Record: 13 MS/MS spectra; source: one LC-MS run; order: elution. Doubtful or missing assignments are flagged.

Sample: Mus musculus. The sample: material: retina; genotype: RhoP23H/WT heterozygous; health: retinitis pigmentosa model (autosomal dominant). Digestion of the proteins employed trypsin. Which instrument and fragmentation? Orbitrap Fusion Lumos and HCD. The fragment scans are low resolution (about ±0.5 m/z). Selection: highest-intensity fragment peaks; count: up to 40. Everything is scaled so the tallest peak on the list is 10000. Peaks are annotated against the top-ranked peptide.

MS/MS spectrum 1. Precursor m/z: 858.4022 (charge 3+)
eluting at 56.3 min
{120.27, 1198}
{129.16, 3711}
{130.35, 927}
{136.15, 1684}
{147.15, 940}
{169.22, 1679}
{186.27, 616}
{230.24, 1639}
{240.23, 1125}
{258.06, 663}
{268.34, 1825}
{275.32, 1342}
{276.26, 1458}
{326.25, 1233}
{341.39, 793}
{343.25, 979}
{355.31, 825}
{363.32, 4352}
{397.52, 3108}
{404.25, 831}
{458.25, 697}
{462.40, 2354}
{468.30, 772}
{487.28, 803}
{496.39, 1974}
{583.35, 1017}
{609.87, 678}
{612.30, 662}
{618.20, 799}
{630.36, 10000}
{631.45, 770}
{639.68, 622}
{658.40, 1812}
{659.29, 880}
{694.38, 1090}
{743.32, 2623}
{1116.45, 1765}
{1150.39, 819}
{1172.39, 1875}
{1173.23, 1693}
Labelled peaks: y1-H2O (129.16), y20++ (1172.39), y7 (658.40), Y immonium (136.15), b2 (230.24), y2 (275.32), b3-NH3 (326.25), F immonium (120.27), y6-H2O (583.35), b3 (343.25), y1 (147.15), y7 isotope (659.29), y4 (487.28), b5 (618.20), b4 (458.25)
Best match: TKIDC[Carbamidomethyl]DNLEQYFMQQGGGPDKK with an M+1 precursor
Confidence: likely, 75%
Other possibilities: TKIDC[Carbamidomethyl]DNLEQ[Deamidated]YFMQQGGGPDKK - long shot, 5%; something else - long shot, 20%

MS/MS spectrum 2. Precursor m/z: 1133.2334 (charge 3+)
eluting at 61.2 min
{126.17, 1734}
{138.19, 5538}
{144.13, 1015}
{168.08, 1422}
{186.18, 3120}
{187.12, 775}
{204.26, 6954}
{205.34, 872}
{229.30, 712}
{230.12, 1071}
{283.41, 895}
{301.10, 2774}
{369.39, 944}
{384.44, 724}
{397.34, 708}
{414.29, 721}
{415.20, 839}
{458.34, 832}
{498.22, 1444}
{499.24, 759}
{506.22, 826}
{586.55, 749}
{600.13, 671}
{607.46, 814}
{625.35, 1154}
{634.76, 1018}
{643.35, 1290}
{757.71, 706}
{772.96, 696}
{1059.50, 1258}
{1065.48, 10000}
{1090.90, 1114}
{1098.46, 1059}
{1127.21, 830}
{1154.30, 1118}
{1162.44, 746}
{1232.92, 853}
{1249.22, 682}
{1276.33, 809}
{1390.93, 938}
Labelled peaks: none made
Best match: unassigned

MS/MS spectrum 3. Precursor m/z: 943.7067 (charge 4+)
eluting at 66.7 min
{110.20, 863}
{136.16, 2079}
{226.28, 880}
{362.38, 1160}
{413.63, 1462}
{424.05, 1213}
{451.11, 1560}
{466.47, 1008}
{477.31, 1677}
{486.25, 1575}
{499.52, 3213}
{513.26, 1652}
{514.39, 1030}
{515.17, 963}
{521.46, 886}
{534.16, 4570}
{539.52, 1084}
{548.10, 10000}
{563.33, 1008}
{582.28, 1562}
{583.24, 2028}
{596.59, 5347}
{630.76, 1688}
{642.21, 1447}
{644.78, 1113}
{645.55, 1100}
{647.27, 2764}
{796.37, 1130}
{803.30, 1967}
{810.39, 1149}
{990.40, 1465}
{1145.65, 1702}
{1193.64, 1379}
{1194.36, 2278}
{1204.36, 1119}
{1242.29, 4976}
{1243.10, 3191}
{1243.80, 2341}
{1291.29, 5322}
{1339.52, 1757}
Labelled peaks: b10++ (548.10), b11++ (596.59), y23++ (1242.29), b9++ (499.52), y6 (647.27), Y immonium (136.16), b7 (803.30), y25++ (1339.52), y4 (477.31), b8++ (451.11), y28+++ (990.40), y22++ (1193.64), y3 (362.38), y7 (810.39), y22+++ (796.37), b12++ (644.78), H immonium (110.20)
Best match: YGPQYGHPPPPPPPPDYGPHADSPVLMVYGLDQSK with an M+1 precursor
Confidence: likely, 80%
Other possibilities: something else - long shot, 20%

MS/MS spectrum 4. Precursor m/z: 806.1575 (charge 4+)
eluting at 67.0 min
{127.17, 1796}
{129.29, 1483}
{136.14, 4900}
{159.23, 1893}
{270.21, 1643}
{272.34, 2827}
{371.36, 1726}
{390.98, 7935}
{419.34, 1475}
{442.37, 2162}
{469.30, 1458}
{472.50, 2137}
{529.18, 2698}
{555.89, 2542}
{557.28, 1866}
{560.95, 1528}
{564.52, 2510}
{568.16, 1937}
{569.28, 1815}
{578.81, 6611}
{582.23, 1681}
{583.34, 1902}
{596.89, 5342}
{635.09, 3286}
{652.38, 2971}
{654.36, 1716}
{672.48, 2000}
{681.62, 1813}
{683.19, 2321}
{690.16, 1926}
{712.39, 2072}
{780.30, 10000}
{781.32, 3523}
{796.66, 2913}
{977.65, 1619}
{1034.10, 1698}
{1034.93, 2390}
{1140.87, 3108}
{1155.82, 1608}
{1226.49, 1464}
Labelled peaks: y7 (780.30), y7++ (390.98), Y immonium (136.14), y7 isotope (781.32), b12++ (635.09), y20++ (1140.87), a6 or b10++ (529.18), y6 (683.19), b5 (442.37), b7 (672.48), y5 (568.16), W immonium (159.23), b6 (557.28), b4 (371.36), b7-H2O (654.36), y18++ (1034.10), b3 (270.21), y17++ (977.65), y21++ (1226.49), y4 (469.30)
Best match: LGVTADDVK[Carbamyl]NVIIWGNHSSTQYPDVNHAK
Confidence: likely, 80%
Other possibilities: something else - long shot, 20%

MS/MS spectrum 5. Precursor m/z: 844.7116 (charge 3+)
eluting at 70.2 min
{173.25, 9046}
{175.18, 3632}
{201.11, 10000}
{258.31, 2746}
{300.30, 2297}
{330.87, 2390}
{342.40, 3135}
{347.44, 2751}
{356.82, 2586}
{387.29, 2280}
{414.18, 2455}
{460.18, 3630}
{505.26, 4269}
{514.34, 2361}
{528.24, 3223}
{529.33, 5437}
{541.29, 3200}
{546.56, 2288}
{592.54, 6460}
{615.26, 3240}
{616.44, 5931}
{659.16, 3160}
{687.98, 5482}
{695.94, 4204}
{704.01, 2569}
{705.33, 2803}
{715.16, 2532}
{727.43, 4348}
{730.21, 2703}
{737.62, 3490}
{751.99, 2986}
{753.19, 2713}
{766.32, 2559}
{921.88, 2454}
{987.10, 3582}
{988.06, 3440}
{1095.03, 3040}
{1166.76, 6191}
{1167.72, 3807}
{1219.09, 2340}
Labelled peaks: b2 (201.11), y23++ (1166.76), y5 (505.26), y13++ (695.94), b5 (460.18), y7 (705.33), b3 (258.31), b11++ (514.34)
Best match: AEGSDVANAVLDGADC[Carbamidomethyl]IM[Oxidation]LSGETAK with a sodium ion in place of a proton (+21.982 Da); the site is not settled
Confidence: toss-up, 40%
Other possibilities: something else - toss-up, 60%

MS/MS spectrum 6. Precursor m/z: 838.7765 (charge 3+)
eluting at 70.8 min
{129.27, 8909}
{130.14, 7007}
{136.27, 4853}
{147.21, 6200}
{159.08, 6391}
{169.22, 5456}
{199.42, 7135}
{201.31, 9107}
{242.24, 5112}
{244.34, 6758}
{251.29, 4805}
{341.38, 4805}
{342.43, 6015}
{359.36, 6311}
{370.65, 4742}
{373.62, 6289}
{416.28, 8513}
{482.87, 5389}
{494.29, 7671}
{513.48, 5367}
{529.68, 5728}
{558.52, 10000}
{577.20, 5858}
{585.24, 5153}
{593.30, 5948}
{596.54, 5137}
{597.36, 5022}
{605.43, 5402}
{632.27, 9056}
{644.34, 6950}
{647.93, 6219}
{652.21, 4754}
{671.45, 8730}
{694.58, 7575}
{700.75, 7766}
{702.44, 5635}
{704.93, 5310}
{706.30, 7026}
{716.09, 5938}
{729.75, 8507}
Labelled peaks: none made
Best match: no reliable match

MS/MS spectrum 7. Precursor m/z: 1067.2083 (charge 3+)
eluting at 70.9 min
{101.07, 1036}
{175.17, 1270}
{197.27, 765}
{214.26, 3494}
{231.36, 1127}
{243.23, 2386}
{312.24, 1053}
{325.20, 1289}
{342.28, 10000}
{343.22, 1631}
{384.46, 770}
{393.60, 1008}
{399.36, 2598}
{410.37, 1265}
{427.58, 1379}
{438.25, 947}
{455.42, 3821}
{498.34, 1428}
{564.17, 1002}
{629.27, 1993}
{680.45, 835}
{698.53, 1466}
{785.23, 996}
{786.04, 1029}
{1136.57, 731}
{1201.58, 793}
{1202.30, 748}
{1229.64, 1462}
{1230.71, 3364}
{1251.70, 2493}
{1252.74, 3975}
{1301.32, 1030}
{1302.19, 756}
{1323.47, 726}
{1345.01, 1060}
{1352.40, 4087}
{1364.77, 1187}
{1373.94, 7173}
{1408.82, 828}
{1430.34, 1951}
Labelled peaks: b3 (342.28), b4 (455.42), b2 (214.26), y3 (399.36), y22++ (1251.70), y5 (629.27), b7 (698.53), y11 (1229.64), y4 (498.34), b3-NH3 (325.20), y1 (175.17), y24++ (1345.01), y2 (312.24), y23++ (1301.32), y7++ (393.60), b4-NH3 (438.25), b7-H2O (680.45), y21++ (1201.58), y7-H2O++ (384.46), b2-NH3 (197.27), y20++ (1136.57)
Best match: VNQIGSVTESLQAC[Carbamidomethyl]K[Carbamyl]LAQSNGWGVMVSHR
Confidence: toss-up, 55%
Other possibilities: VNQIGSVTESIQAC[Carbamidomethyl]K[Carbamyl]LAQSNGWGVMVSHR - long shot, 20%; something else - long shot, 25%
These differ only by I and L, which have the same mass.

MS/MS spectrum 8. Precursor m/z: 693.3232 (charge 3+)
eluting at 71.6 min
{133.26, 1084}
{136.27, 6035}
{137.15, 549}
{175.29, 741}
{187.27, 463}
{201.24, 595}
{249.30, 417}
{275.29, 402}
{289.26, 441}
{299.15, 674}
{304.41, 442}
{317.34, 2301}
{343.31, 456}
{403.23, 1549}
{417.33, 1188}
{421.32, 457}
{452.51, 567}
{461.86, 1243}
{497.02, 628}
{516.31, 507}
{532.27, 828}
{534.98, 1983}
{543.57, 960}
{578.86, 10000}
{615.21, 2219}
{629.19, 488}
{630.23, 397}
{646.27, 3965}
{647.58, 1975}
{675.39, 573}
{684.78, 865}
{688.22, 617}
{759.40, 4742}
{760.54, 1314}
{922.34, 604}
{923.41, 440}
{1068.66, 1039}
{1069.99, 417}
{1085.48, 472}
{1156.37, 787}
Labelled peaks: y9++ (578.86), Y immonium (136.27), y6 (759.40), y5 (646.27), b3-H2O (403.23), y6 isotope (760.54), y3 (417.33), y8++ (543.57), y4 (532.27), y9 (1156.37), y1 (175.29), b9++ (497.02), y7 (922.34), b4-H2O (516.31), y5-NH3 (629.19), y8 (1085.48), b3 (421.32), y7 isotope (923.41)
Best match: EYQLNDSAAYYLNDLER with an M+1 precursor
Confidence: very likely, 90%
Protein: Guanine nucleotide-binding protein G(i) subunit alpha-2 (Gnai2, P08752)
Order not fixed by the main ion series: E1-Q3, L4-A8, L15-E16

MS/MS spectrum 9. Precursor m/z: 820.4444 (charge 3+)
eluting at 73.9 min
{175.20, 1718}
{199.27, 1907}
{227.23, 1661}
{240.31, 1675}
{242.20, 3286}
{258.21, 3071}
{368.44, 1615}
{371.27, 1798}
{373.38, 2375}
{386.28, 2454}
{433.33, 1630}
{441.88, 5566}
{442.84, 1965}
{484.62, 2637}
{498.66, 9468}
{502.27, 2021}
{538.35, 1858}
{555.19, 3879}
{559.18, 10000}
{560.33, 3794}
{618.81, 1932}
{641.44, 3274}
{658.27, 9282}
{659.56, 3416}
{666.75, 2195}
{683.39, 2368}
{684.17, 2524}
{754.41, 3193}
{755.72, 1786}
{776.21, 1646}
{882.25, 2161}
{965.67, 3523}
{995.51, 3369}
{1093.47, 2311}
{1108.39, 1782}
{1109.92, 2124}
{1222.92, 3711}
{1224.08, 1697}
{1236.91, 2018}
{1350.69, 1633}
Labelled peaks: y5 (559.18), b8++ (498.66), y6 (658.27), b7++ (441.88), b9++ (555.19), y5 isotope (560.33), y9 (965.67), b8 (995.51), b5 (641.44), b6 (754.41), y3 (373.38), b11++ (683.39), y10 (1093.47), y12-H2O++ (666.75), b7 (882.25), y4 (502.27), b10 (1236.91), b10++ (618.81), a2 (199.27), y10-H2O++ (538.35), y1 (175.20), b2 (227.23), b13++ (776.21), y12 (1350.69)
Best match: LLREELQLLQEQGSYVGEVVR with an M+1 precursor
Confidence: likely, 80%
Other possibilities: LLREELQLLQEQ[Deamidated]GSYVGEVVR - long shot, 5%
A deamidated peptide is hard to tell from a heavier isotope of the unmodified one.
Protein: 26S proteasome regulatory subunit 8 (Psmc5, P62196)

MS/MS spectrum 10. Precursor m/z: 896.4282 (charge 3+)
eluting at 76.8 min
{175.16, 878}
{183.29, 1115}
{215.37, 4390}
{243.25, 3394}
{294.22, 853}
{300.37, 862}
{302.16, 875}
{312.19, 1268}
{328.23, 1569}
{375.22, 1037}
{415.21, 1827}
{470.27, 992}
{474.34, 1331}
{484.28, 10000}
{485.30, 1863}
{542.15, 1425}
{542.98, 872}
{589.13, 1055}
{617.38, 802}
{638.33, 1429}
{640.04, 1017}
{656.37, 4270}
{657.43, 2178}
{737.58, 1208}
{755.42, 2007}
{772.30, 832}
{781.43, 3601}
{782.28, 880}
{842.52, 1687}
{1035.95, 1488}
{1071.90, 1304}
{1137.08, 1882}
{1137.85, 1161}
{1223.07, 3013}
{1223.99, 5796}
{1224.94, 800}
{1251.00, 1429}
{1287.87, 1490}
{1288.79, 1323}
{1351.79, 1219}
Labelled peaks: y4 (484.28), y6 (656.37), b2 (243.25), y23++ (1223.07), y6 isotope (657.43), y7 (755.42), y21++ (1137.08), y4 isotope (485.30), b4 (415.21), y8 (842.52), y24++ (1287.87), y19++ or b20-H2O++ (1035.95), y6-H2O (638.33), y20++ (1071.90), y1 (175.16), y5++ or b3 (300.37), b6 (617.38)
Best match: LEGDMATIQVYEETSGVSVGDPVLR with a sodium ion in place of a proton (+21.982 Da); the site is not settled
Confidence: very likely, 90%
Protein: V-type proton ATPase catalytic subunit A (Atp6v1a, P50516)

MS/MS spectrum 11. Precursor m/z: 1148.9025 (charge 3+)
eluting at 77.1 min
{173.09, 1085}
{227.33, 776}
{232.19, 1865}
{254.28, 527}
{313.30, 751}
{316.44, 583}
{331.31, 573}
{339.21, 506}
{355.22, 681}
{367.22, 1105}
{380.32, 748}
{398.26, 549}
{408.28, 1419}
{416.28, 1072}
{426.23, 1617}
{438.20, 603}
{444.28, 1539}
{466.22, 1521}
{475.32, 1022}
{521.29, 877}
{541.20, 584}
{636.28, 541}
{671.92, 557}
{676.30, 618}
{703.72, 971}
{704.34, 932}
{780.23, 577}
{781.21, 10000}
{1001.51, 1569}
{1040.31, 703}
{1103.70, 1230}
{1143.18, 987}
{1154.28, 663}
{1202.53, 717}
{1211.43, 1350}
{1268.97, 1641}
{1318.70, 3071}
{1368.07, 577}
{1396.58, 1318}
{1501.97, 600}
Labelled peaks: none made
Best match: unidentified

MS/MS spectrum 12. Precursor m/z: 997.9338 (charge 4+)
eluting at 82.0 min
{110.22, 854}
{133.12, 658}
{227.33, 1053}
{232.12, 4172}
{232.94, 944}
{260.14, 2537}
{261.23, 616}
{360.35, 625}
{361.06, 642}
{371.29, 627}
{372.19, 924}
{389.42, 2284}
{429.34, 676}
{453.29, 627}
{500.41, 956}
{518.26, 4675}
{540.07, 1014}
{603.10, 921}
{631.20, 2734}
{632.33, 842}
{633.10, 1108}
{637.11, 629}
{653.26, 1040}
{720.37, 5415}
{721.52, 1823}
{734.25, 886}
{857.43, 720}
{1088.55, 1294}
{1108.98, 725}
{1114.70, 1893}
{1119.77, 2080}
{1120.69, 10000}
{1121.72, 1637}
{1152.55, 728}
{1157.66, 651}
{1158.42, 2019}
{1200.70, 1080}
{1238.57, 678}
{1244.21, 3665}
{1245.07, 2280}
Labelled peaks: y6 (720.37), b4 (518.26), a2 (232.12), y32+++ (1244.21), b5 (631.20), b2 (260.14), y6 isotope (721.52), y10++ (633.10), y3++ (227.33), b3-NH3 (372.19), H immonium (110.22), b5 isotope (632.33), b20-H2O++ (1152.55), y19++ (1108.98), a1 (133.12), b9 (1157.66), b3-H2O (371.29), y3 (453.29)
Best match: C[Carbamidomethyl]VEELPEWNFDGSSTFQSEGSNSDMYLHPVAMFR with a sodium ion in place of a proton (+21.982 Da); the site is not settled
Confidence: toss-up, 40%
Other possibilities: something else - toss-up, 60%

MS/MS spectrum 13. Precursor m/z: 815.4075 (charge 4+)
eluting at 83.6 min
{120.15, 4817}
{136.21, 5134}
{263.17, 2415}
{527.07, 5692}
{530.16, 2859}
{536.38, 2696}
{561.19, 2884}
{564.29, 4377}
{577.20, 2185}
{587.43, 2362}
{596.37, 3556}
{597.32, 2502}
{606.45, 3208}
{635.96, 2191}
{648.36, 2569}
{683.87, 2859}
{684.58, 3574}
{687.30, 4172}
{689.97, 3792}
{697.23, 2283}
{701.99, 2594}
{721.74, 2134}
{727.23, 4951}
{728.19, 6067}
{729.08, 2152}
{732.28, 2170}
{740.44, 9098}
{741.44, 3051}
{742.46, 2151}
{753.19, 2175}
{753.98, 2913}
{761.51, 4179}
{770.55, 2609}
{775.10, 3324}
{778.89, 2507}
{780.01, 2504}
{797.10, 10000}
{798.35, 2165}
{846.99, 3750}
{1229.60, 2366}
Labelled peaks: y19+++ (728.19), Y immonium (136.21), b13++ (727.23), F immonium (120.15), y15++ (846.99), y12++ (684.58), b11++ (596.37), b14-H2O++ (775.10), y6-H2O (648.36), y5-H2O (577.20)
Best match: TDM[Oxidation]ESSKEPGLFDLVIIN[Deamidated]DDLDKAYATLK
Confidence: long shot, 20%
Other possibilities: TDM[Oxidation]ESSKEPGLFDLVIINDDLDKAYATLK with an M+1 precursor - long shot, 15%; something else - likely, 65%
A deamidated peptide is hard to tell from a heavier isotope of the unmodified one.